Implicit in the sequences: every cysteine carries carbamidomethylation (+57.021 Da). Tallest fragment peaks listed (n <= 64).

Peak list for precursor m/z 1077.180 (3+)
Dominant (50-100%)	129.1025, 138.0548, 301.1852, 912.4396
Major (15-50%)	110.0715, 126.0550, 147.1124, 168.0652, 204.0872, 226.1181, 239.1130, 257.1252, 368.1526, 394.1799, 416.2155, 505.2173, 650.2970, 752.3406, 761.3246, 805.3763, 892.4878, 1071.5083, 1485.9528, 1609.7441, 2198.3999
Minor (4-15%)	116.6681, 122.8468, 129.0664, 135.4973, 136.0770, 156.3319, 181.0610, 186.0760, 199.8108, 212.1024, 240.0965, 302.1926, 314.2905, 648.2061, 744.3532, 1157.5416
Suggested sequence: QQHQQQLAEDAKDVPGGGPSSSAPAGAEADGPK selected as M+1, probability 90%
Modifications: none | Calculated monoisotopic mass: 3227.5079 Da | Bond coverage: 10 of 32 | From protein: MICAL-like protein 1 (MICALL1, Q8N3F8) | Residues: 239-271 | Neutral mass: 3228.518 Da (M+1 peak)
Peak labels:
110.0715  imm H
129.0664  internal-AG
129.1025  y1-H2O
147.1124  y1
212.1024  internal-PGG
226.1181  internal-PAG
239.1130  b2-H2O
240.0965  b2-NH3
257.1252  b2
301.1852  y3
394.1799  b3
416.2155  y4
505.2173  b4-NH3
650.2970  b5
744.3532  y8
752.3406  b13-NH3++
761.3246  b6-NH3
805.3763  y19++
912.4396  y10
1071.5083  b21-NH3++
1157.5416  y13
1609.7441  y19

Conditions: Organism: Homo sapiens. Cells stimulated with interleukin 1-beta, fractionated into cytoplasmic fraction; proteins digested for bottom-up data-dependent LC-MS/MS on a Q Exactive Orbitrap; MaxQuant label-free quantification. The sample: strain: HUVEC (primary human umbilical vein endothelial cells); material: endothelial cells; treatment: interleukin 1-beta; extract: cytoplasmic fraction; method: Q Exactive, data-dependent acquisition, label-free. Proteins were subjected to digestion with trypsin. How were the ions fragmented? By HCD.